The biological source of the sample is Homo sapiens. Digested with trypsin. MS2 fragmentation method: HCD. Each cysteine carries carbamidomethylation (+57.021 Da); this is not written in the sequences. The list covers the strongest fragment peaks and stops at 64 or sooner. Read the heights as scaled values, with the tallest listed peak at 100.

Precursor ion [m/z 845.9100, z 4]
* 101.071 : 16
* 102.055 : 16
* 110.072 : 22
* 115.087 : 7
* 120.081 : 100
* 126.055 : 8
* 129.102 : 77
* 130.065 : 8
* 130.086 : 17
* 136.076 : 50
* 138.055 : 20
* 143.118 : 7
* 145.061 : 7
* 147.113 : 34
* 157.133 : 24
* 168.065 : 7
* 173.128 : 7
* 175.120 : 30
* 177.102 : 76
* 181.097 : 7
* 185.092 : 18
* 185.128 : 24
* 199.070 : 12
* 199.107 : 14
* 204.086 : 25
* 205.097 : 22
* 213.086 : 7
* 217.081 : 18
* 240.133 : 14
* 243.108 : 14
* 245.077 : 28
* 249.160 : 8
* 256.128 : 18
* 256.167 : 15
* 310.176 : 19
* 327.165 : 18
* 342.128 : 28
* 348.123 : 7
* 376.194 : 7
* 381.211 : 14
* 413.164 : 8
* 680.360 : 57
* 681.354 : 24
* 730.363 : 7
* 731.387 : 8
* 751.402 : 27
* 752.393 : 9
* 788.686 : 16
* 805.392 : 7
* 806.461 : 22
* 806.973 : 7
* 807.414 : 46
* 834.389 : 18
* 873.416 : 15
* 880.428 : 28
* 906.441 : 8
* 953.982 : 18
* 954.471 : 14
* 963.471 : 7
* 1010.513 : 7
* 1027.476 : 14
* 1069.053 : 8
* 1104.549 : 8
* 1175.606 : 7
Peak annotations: 101.071 is Q immonium; 102.055 is E immonium; 120.081 is F immonium; 129.102 is y1-H2O; 130.086 is y1-NH3; 136.076 is Y immonium; 147.113 is y1; 177.102 is a2; 205.097 is b2; 243.108 is internal GGQ; 310.176 is y2; 348.123 is internal M(ox)EA; 381.211 is y3; 680.360 is y6; 751.402 is y7; 834.389 is b23+++; 880.428 is y8; 953.982 is b18++; 963.471 is y9-CH4SO; 1027.476 is y9; 1104.549 is b21-NH3++
Peptide call: GFGGQYGIQKDRVDKSAVGFNEM(ox)EAPTTAYK - 0.90
Mods: oxidation on M23
Elemental formula: C148H226N40O49S
From protein: Hematopoietic lineage cell-specific protein (HCLS1, P14317)
Residues: 193-223
Precursor neutral mass: 3379.611 Da